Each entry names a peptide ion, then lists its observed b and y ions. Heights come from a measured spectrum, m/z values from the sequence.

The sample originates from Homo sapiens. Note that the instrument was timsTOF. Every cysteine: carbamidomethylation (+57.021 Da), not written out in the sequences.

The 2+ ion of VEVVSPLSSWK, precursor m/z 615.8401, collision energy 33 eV
229.118; 80 b2
328.187; 100 b3
427.255; 66 b4
507.256; 48 y4
611.340; 89 b6
717.393; 55 y6
724.424; 12 b7
804.425; 57 y7
903.493; 62 y8
1002.562; 95 y9
1131.604; 20 y10

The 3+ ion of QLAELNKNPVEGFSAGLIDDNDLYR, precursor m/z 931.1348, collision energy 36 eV
338.182; 43 y2
504.777; 16 b9 2+
512.241; 72 y8 2+
554.311; 51 b10 2+
555.314; 46 b5
597.293; 59 y10 2+
618.833; 26 b11 2+
647.344; 30 b12 2+
669.357; 59 b6
680.336; 26 y5
720.878; 100 b13 2+
778.373; 52 y14 2+
795.363; 25 y6
797.452; 24 b7
799.912; 16 b15 2+
828.423; 65 b16 2+
884.965; 96 b17 2+
910.390; 37 y7
911.495; 35 b8
940.955; 51 y17 2+
941.507; 30 b18 2+
997.976; 80 y18 2+
1023.474; 71 y8
1136.558; 30 y9
1171.069; 58 b22 2+
1193.580; 54 y10
1227.611; 52 b23 2+
1264.617; 32 y11
1275.627; 26 y23 2+
1309.143; 30 b24 2+
1351.649; 31 y12

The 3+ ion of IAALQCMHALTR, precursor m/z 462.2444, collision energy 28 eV
389.251; 49 y3
444.713; 38 y7 2+
460.288; 73 y4
508.742; 30 y8 2+
565.284; 29 y9 2+
597.347; 35 y5
600.802; 42 y10 2+
636.321; 32 y11 2+
728.387; 17 y6
888.418; 100 y7
1016.476; 29 y8
1129.561; 17 y9

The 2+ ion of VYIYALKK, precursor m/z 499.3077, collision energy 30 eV
275.208; 100 y2
388.292; 65 y3
459.329; 80 y4
539.286; 56 b4
610.324; 49 b5
723.408; 59 b6
851.503; 52 b7

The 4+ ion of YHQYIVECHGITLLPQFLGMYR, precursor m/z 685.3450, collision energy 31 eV
301.130; 57 b2
429.188; 29 b3
469.223; 25 y3
506.258; 100 y8 2+
526.244; 72 y4
562.800; 52 y9 2+
592.251; 31 b4
639.328; 37 y5
644.282; 20 b10 2+
700.824; 72 b11 2+
705.336; 21 b5
751.348; 33 b12 2+
786.397; 34 y6
804.404; 18 b6
807.890; 51 b13 2+
864.432; 31 b14 2+
914.455; 55 y7
976.988; 26 b16 2+
1011.508; 32 y8
1230.536; 22 b9
1287.557; 13 b10

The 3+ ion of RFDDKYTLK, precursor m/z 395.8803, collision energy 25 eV
260.197; 54 y2
326.705; 56 y5 2+
361.245; 19 y3
384.219; 60 y6 2+
419.204; 67 b3
463.722; 36 b7 2+
520.264; 72 b8 2+
524.308; 100 y4
534.231; 76 b4
662.326; 22 b5
767.430; 58 y6

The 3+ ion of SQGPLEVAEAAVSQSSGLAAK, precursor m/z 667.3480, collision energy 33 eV
216.098; 56 b2
218.150; 44 y2
273.119; 49 b3
289.187; 75 y3
402.271; 100 y4
424.727; 79 y9 2+
459.293; 40 y5
509.780; 83 y11 2+
546.325; 50 y6
612.299; 56 b6
633.357; 43 y7
711.367; 38 b7
759.394; 40 y16 2+
761.415; 54 y8
782.404; 64 b8
848.447; 86 y9
892.973; 98 y19 2+
911.447; 56 b9
947.516; 25 y10
982.484; 67 b10
1018.553; 28 y11
1053.521; 39 b11
1089.590; 30 y12
1239.622; 37 b13
1388.738; 51 y15

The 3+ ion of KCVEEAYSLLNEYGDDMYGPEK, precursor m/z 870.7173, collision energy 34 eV
430.230; 27 y4
540.755; 73 b9 2+
593.293; 83 y5
597.297; 46 b10 2+
646.286; 74 b5
718.840; 80 b12 2+
765.824; 21 y13 2+
839.360; 30 y7
880.387; 38 b7
1009.430; 100 b17 2+
1011.409; 25 y9
1080.503; 27 b9
1174.472; 20 y10
1193.587; 26 b10

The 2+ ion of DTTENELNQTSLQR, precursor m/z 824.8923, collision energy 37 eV
447.172; 100 b4
561.215; 73 b5
604.341; 60 y5
690.258; 62 b6
917.385; 73 b8
1045.443; 92 b9
1088.569; 65 y9
1202.612; 42 y10